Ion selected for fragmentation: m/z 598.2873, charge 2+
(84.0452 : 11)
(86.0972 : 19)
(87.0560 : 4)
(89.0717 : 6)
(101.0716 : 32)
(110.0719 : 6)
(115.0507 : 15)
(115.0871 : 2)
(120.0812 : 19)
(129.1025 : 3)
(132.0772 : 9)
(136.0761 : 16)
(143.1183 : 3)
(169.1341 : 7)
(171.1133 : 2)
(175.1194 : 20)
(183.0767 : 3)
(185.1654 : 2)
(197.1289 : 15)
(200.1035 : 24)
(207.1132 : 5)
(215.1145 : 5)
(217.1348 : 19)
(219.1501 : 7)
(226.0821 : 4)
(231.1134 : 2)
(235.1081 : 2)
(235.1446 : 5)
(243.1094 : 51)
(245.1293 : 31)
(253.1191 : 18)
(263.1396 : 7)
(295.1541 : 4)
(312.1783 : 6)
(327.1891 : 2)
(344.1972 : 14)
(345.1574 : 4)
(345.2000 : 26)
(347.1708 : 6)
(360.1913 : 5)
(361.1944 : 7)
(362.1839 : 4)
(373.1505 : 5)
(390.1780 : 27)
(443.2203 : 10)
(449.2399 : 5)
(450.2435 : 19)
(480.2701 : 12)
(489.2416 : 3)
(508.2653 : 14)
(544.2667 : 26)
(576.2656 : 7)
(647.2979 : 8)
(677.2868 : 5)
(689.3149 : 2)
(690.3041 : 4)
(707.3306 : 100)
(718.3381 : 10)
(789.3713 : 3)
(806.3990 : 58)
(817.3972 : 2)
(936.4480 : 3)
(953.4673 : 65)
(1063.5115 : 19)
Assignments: 707.3306 y5, 953.4673 y7, 806.3990 y6, 243.1094 b2, 101.0716 imm. Q, 390.1780 b3, 544.2667 y4, 175.1194 y1, 1063.5115 y8-H2O, 120.0812 imm. F, 136.0761 imm. Y, 115.0507 b1, 84.0452 imm. Q-NH3, 443.2203 y3, 263.1396 internal VY, 110.0719 imm. H, 312.1783 y2, 215.1145 a2, 373.1505 b3-NH3, 235.1446 internal VY-CO, 690.3041 y5-NH3, 87.0560 a1, 362.1839 a3, 226.0821 b2-NH3, 295.1541 y2-NH3, 489.2416 b4, 789.3713 y6-NH3, 936.4480 y7-NH3, 689.3149 y5-H2O
Candidate: [+43.0058]-AQFVYTMHR 85%; alternatively another sequence or form 15%
Theoretical neutral mass: 1194.5604 Da
Mass error: -0.3 ppm
Bonds covered: 8 of 8
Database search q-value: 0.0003
Order not shown by the fragments: none

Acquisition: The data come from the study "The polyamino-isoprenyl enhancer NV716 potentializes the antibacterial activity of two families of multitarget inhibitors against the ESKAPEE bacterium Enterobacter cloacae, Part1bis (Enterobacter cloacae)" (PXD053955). The sample was obtained from Enterobacter cloacae. Sample conditions: strain: ATCC 23355; material: cell lysate; extract: streptavidin enrichment of click-labelled proteins. Peptides were generated by digestion with trypsin. Acquisition instrument: Q Exactive Plus. Note that fragments of known charge are reported as if singly charged.